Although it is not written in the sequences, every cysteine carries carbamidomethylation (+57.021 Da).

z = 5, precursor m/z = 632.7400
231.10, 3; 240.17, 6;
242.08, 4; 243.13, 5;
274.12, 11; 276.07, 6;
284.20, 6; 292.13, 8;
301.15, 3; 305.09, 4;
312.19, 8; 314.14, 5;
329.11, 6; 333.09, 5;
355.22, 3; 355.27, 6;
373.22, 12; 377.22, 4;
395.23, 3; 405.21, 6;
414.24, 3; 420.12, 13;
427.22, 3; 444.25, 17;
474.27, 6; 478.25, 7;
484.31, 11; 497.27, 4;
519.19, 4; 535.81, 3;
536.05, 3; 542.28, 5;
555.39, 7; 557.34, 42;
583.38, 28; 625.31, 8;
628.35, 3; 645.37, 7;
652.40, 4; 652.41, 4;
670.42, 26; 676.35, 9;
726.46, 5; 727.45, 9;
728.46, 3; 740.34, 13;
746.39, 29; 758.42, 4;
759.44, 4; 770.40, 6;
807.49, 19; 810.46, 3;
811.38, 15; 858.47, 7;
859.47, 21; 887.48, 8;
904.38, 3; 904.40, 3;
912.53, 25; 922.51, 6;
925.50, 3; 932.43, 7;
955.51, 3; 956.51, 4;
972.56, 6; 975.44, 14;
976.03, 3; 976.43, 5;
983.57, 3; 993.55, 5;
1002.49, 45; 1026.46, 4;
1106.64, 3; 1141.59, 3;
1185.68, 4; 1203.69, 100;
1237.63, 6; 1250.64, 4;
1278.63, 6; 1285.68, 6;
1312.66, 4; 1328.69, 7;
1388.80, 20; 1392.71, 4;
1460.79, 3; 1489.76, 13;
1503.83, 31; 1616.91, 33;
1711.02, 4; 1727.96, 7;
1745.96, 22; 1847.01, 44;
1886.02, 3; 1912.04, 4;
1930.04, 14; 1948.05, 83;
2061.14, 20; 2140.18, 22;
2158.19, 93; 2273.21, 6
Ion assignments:
m/z 373.22: y3 +PTR
m/z 444.25: y4 +A
m/z 557.34: y5 +L
m/z 807.49: y7 +HL
m/z 922.51: y8 +D
m/z 993.55: y9 +A
m/z 1106.64: y10 +L
m/z 1203.69: y11 +P
m/z 1388.80: y13 +GK
m/z 1503.83: y14 +D
m/z 1616.91: y15 +L
m/z 1745.96: y16 +E
m/z 1847.01: y17 +T
m/z 1948.05: y18 +T
m/z 2061.14: y19 +L
m/z 2158.19: y20 +P
m/z 2273.21: y21 +D
m/z 355.27: b3 +KIL
m/z 484.31: b4 +E
m/z 583.38: b5 +V
m/z 1002.49: b9
m/z 1185.68: y11-H2O
m/z 1727.96: y16-H2O
m/z 1930.04: y18-H2O
m/z 2140.18: y20-H2O
m/z 652.40: b6-H2O
m/z 555.39: a5
m/z 231.10: internal-TE
m/z 243.13: internal-LE
m/z 276.07: internal-CD
m/z 301.15: internal-DGK
m/z 305.09: internal-SGC
m/z 312.19: internal-PLT
m/z 333.09: internal-GCD
m/z 420.12: internal-SGCD
m/z 427.22: internal-DPLT
m/z 542.28: internal-PLTTE
Plausible peptides:
#1 KILEVSGCDPLTTELDGKPLADHLLAPTR [0.99]
Calculated monoisotopic mass: 3158.6645 Da
Bonds covered: 20 of 28
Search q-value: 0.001
Protein: Phosphoribosylformylglycinamidine cyclo-ligase (purM, A0ABD0BSN4)
Taxon: Enterobacter cloacae
Stretches of unproven order: K1-L3, S6-C8, G17-K18, H23-L24, P27-R29

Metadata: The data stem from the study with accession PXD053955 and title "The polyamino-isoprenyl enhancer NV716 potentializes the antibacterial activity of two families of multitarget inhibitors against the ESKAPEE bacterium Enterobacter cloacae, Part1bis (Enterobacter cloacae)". Derived from Enterobacter cloacae. Conditions of this sample: strain: ATCC 23355; material: cell lysate; extract: streptavidin enrichment of click-labelled proteins. The proteins were cleaved with trypsin. Acquisition was done on Q Exactive Plus. The peak lists were processed by MaxQuant, which moves fragments of known charge to their 1+ m/z.